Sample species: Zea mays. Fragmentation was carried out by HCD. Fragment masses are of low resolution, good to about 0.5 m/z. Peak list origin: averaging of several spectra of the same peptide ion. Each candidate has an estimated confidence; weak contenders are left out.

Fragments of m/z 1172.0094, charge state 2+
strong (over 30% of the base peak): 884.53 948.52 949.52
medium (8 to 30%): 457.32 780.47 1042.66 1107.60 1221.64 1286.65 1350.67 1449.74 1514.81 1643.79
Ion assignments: 780.47 = y(7), 948.52 = y(9), 1221.64 = y(12), 1350.67 = y(13), 457.32 = b(4)-NH3, 949.52 = y(9) isotope
Possible identities:
  MLNDGAVEYEDGTPATEAQM(ox)GK | 60%